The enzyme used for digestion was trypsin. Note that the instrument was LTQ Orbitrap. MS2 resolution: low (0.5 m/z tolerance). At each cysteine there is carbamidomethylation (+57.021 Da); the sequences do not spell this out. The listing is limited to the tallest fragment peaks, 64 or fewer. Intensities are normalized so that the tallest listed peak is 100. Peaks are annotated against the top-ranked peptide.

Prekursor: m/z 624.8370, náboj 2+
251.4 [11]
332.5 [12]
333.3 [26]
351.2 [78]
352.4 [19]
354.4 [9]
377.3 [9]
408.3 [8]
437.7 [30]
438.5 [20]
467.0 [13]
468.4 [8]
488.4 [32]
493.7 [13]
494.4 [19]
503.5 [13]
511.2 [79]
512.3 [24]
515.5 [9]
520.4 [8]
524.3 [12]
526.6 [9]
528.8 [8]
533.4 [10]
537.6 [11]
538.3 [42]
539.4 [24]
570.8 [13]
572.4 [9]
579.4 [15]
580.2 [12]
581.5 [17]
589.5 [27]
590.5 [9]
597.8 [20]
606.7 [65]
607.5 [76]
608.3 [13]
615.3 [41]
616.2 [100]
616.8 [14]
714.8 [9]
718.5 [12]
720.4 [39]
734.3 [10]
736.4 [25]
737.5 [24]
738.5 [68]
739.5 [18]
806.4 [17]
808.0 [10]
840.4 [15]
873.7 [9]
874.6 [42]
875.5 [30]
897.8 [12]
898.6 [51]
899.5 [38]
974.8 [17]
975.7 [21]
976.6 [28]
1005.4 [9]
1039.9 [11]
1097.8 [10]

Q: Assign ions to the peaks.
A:
- 351.2: y3 +PTK(+6)
- 511.2: y4 +C
- 737.5: y6 +LL
- 874.6: y7 +H
- 975.7: y8 +T
- 488.4: y8++
- 581.5: y10++ +SV
- 738.5: b7
- 898.6: b8 +C
- 333.3: y3-H2O
- 494.4: b5-H2O or y4-NH3
- 720.4: b7-H2O or y6-NH3
- 616.2: prec-H2O++
- 352.4: y3 isotope
- 739.5: b7 isotope
- 875.5: y7 isotope
- 899.5: b8 isotope

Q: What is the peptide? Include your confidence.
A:
#1 SSVTHLLCPTK(+6) (prob. 99%)

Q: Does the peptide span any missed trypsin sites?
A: Count: 0.

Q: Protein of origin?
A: Sodium-coupled neutral amino acid symporter 2 (Slc38a2, Q8CFE6), residues 393 to 403.